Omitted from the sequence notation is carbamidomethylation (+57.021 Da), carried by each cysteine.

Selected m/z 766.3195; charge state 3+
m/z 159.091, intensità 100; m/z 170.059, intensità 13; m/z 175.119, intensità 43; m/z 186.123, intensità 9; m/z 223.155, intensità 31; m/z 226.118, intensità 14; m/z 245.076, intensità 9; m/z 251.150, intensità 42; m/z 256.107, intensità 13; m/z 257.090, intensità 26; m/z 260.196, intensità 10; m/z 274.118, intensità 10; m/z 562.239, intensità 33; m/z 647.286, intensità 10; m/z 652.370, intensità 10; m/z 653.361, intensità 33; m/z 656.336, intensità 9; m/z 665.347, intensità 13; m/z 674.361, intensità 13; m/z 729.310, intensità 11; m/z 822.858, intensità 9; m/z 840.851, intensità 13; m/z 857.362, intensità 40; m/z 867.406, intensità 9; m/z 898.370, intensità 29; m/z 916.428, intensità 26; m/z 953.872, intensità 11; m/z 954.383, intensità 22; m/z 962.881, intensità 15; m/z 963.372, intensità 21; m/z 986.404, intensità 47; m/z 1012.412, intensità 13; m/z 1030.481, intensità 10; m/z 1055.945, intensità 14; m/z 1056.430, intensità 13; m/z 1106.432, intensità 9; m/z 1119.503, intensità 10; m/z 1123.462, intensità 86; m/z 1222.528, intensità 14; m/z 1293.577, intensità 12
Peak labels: 175.12 y_1+ | 729.31 y_5+ | 857.36 y_6+ | 986.40 y_7+ | 1123.46 y_8+ | 562.24 y_8++ | 1222.53 y_9+ | 1293.58 y_10+ | 647.29 y_10++ | 840.85 y_13++ | 898.37 y_14++ | 962.88 y_15++ | 1012.41 y_16++ | 1055.95 y_17++ | 274.12 b_2+ | 1106.43 y_8-NH3+ | 953.87 y_15-H2O++ | 954.38 y_15-NH3++ | 256.11 b_2-H2O+ | 245.08 internal ED | 159.09 imm(W)
Peptide matches: {"WSVEDEEEAVHEQCQHER": "99%"}
Modified residues: only the fixed ones
Calculated mass: 2295.9451 Da
Cleavages seen: 12 of 17
Species: Homo sapiens
Precursor neutral mass: 2295.937 Da
Residues the ladder does not order: C14-E17

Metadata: Material from Homo sapiens was analysed. Sample conditions: clinical group: rheumatoid arthritis; material: CD4+ T cells; treatment: tocilizumab; time: 4 months; method: LC-MS/MS Q Exactive. Method used for fragmentation: HCD.